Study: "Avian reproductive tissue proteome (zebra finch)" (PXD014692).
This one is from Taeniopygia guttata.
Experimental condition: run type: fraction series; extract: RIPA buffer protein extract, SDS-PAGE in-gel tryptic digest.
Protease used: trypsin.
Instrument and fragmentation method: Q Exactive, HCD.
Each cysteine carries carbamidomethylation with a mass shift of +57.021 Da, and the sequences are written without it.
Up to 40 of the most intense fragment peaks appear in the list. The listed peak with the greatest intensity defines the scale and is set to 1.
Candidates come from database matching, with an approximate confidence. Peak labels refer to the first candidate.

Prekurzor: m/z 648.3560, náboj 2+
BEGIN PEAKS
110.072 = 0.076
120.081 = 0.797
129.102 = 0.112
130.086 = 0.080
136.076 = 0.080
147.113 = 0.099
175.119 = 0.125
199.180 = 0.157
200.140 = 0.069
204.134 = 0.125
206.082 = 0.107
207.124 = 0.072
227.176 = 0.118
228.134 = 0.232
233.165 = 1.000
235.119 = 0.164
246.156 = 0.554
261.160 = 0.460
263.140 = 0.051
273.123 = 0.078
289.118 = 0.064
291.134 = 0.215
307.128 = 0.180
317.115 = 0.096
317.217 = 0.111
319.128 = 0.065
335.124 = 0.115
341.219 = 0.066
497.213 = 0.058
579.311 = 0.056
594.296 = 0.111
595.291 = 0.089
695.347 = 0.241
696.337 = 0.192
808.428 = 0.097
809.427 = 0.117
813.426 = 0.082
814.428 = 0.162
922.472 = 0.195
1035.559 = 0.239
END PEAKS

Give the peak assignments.
- 175.119: y1
- 246.156: y2
- 594.296: y5
- 695.347: y6
- 808.428: y7
- 922.472: y8
- 1035.559: y9
- 261.160: b2
- 233.165: a2
- 199.180: int. IL-CO
- 200.140: int. LN-CO
- 227.176: int. IL
- 228.134: int. LN
- 341.219: int. ILN
- 120.081: imm(F)

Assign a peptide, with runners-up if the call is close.
FILNLTSFNAR
ID confidence: confident, 99%
Alternatives: none found

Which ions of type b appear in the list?
b2.

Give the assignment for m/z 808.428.
The signal at m/z 808.428 corresponds to y7, namely the last 7 residues (LTSFNAR), charge 1+.

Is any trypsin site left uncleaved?
None.